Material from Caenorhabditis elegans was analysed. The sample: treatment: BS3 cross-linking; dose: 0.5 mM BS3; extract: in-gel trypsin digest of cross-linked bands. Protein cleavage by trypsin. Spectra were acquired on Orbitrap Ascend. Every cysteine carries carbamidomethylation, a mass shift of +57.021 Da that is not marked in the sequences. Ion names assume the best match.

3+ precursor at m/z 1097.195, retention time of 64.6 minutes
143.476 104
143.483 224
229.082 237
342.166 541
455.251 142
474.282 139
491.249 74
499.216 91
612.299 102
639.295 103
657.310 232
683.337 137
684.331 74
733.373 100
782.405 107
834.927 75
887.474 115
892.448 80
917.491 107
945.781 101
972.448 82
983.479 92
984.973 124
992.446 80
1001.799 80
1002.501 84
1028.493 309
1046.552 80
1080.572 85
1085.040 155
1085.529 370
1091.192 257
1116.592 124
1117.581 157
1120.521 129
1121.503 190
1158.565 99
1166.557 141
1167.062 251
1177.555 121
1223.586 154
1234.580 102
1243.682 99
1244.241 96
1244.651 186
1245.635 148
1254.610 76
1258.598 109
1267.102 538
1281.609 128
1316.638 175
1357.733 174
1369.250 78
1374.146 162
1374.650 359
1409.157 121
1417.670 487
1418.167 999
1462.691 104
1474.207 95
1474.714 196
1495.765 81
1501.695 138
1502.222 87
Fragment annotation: y3 +WLR = 474.28, y7 = 887.47, y8 +D = 1002.50, y10 +LK = 1243.68, y12 +HD = 1495.77, y17^2+ = 984.97, y18^2+ +S = 1028.49, y19^2+ +I = 1085.04, y20^2+ +Y = 1166.56, y21^2+ +N = 1223.59, y22^2+ +S = 1267.10, y23^2+ +V = 1316.64, y24^2+ +D = 1374.15, y25^2+ +S = 1417.67, y26^2+ +L = 1474.21, b10 = 1121.50, b27^2+ = 1501.70, y22-NH3^2+ = 1258.60, y25-NH3^2+ = 1409.16, b13-H2O = 1374.65, parent-H2O^3+ = 1091.19, y20^2+ 13C = 1167.06, y25^2+ 13C = 1418.17, y26^2+ 13C = 1474.71
Best hit: (+43.01)-ADLLSDVSNYISADDTAHDLKDANIDWLR (35%); else another sequence or form (65%)